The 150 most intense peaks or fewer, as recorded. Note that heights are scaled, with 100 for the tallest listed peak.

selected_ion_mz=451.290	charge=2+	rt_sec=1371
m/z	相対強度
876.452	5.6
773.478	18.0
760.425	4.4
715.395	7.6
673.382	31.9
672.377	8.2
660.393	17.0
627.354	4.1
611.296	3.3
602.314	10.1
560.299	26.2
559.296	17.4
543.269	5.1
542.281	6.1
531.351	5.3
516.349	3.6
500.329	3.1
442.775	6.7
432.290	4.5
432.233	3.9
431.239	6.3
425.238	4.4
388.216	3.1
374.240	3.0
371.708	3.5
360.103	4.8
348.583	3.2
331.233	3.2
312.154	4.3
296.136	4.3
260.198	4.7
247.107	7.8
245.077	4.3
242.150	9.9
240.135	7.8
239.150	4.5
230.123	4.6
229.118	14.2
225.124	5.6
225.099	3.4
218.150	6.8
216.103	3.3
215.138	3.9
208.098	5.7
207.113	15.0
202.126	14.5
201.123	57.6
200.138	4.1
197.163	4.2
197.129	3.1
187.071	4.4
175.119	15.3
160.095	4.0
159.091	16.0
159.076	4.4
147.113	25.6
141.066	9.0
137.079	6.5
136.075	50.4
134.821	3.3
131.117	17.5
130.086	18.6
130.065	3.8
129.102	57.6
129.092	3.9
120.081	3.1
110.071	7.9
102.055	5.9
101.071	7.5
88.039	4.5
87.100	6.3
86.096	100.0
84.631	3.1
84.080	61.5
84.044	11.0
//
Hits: {"KLEVTLAK": "secure, 99%"}
PTMs: none
Molecular formula: C41H76N10O12
Monoisotopic mass: 900.5644 Da
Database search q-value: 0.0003
Residues whose order the peaks leave open: V4-T5
Ions assigned: E-H2O immonium 84.044, K-NH3 immonium 84.080, L/I immonium 86.096, L/I immonium isotope 87.100, E immonium 102.055, y1-H2O 129.102, y1-NH3 130.086, y1 147.113, y2-H2O 200.138, y2-NH3 201.123, y2-NH3 isotope 202.126, y2 218.150, y3 331.233, precursor-NH3++ 442.775, y5 531.351, y6 660.393, y7 773.478

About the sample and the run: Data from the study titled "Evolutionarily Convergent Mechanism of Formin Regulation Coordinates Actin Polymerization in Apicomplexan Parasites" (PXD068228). Sample source (organism): Toxoplasma gondii ME49. Conditions of this sample: strain: ME49; extract: in-gel tryptic digest. Proteins were proteolysed with trypsin. Acquired on Orbitrap Eclipse.